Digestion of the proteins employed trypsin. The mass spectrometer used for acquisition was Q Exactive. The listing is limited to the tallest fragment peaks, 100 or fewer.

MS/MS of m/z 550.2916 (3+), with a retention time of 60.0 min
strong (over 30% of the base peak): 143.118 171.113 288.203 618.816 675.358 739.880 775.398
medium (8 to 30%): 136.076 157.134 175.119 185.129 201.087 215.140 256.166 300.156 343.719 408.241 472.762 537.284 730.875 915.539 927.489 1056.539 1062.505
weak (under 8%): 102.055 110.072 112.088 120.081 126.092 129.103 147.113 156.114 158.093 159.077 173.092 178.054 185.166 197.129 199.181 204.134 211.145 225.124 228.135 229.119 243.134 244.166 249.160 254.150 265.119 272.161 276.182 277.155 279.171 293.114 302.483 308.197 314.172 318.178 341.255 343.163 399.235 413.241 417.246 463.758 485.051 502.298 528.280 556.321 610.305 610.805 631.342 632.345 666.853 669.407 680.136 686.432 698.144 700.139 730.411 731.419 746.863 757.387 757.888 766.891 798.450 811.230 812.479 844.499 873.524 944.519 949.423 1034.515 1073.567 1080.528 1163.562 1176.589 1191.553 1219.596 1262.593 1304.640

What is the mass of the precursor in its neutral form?
Subtract 1.00728 from the m/z and multiply the result by 3: 1647.853 Da.

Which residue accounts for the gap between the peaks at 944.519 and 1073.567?
Between the peaks lies a gap of 129.048, matching glutamate (E), for which the residue mass is 129.043.

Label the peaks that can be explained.
175.119 -> y1, 288.203 -> y2, 417.246 -> y3, 686.432 -> y5, 343.719 -> y5(2+), 408.241 -> y6(2+), 944.519 -> y7, 472.762 -> y7(2+), 1073.567 -> y8, 537.284 -> y8(2+), 618.816 -> y9(2+), 675.358 -> y10(2+), 739.880 -> y11(2+), 775.398 -> y12(2+), 171.113 -> b2, 300.156 -> b3, 413.241 -> b4, 158.093 -> y1-17, 399.235 -> y3-18, 556.321 -> y4-17, 669.407 -> y5-17, 798.450 -> y6-17, 927.489 -> y7-17, 463.758 -> y7-18(2+), 1056.539 -> y8-17, 528.280 -> y8-18(2+), 1219.596 -> y9-17, 610.305 -> y9-17(2+), 730.875 -> y11-18(2+), 766.891 -> y12-17(2+), 143.118 -> a2, 272.161 -> a3, 173.092 -> int. AE-28, 201.087 -> int. AE, 215.140 -> int. EL-28, 225.124 -> int. EL-18, 243.134 -> int. EL, 249.160 -> int. LY-28, 265.119 -> int. YE-28, 277.155 -> int. LY, 293.114 -> int. YE, 314.172 -> int. AEL, 102.055 -> imm E, 112.088 -> imm R-17, 136.076 -> imm Y, 610.805 -> y9-17(2+) 13C

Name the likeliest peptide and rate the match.
* VAELYEEELRELR | firm

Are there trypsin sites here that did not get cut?
Missed sites: 1, after R10.

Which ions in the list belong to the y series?
y1, y2, y3, y5, y6, y7, y8, y9, y10, y11 and y12.